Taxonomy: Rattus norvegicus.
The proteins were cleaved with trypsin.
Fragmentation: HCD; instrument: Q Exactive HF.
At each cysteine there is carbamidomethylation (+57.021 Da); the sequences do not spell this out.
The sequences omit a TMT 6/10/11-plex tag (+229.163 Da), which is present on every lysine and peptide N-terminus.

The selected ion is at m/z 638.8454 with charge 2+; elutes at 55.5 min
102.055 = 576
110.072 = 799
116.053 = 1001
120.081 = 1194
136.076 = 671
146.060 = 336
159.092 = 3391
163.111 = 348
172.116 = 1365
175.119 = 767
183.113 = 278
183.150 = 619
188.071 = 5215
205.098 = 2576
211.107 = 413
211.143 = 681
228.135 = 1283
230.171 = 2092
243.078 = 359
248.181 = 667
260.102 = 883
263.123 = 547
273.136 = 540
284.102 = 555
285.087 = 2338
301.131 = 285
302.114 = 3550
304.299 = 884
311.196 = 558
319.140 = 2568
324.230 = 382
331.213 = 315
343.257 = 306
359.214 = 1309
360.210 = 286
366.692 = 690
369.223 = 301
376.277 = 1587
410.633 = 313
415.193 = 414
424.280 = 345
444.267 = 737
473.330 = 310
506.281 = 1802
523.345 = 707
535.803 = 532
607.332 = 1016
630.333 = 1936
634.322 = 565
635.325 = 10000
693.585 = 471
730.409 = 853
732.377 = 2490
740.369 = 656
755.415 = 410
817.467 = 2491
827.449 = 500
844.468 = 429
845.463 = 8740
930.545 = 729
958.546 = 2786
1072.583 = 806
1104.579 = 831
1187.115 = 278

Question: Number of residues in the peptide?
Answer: Its length is 8 residues.

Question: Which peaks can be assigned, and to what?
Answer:
| m/z | ion |
|---|---|
| 205.10 | y1 +W |
| 319.14 | y2 +N |
| 359.21 | b1 +E |
| 506.28 | b2 +F |
| 635.33 | b3 +E |
| 732.38 | b4 +P |
| 845.46 | b5 +L |
| 958.55 | b6 +L |
| 1072.58 | b7 +N |
| 301.13 | y2-18 |
| 302.11 | y2-17 |
| 827.45 | b5-18 |
| 607.33 | a3 |
| 817.47 | a5 |
| 930.55 | a6 |
| 630.33 | prec-17(2+) |
| 183.15 | internal-PL-28 |
| 211.14 | internal-PL |
| 228.14 | internal-LN |
| 324.23 | internal-PLL |
| 102.06 | E immonium |
| 120.08 | F immonium |
| 159.09 | W immonium |
| 230.17 | tag ion |

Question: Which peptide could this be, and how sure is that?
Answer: EFEPLLNW
Probability correct: 0.99
Close rivals: none close

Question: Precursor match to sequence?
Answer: theoretical_mz=638.8424; error=+4.7 ppm.